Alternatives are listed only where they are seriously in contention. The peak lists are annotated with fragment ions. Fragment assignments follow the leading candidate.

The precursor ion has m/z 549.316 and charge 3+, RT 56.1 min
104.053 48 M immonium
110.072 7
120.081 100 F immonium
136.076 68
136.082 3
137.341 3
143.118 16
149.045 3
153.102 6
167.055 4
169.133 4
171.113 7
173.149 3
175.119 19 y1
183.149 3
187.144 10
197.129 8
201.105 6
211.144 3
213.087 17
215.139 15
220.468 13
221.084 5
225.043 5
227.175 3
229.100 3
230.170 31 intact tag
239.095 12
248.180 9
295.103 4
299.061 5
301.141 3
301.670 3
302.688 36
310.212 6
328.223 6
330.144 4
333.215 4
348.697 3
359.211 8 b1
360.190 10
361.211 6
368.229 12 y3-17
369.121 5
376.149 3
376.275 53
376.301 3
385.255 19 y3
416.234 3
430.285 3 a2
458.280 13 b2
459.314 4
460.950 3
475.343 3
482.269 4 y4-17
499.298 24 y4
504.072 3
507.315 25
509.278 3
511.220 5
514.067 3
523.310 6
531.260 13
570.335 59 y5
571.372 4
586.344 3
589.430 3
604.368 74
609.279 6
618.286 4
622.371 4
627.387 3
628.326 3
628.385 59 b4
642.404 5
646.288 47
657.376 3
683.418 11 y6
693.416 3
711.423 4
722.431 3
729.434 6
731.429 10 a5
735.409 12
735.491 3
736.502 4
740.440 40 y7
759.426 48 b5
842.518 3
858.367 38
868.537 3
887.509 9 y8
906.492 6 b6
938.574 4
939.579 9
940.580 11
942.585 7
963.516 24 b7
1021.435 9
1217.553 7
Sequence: [+229.1629]-EVLGMFGIANPLR
How sure: 99%
Modifications: a TMT 6/10/11-plex tag on the N-terminus | Molecular formula: C72[13C]4H125N18[15N]O19S | Explained intensity: 42% | Precursor neutral mass: 1644.926 Da
Looks chimeric with: [+229.1629]-GEDDPDYLTIIMPMK[+229.1629]/4 at m/z 549.79, with y1 at 376.28, b2 at 416.23, y2 at 507.32, b3 at 531.26, y3 at 604.37, b4 at 646.29, y4 at 735.41, b6 at 858.37, b7 at 1021.44

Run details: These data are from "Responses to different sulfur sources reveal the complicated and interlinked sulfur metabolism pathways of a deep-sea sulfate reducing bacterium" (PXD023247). This one is from Oceanidesulfovibrio marinus. Cleaved with trypsin. Instrument used: Q Exactive Plus. Fragmentation used: HCD.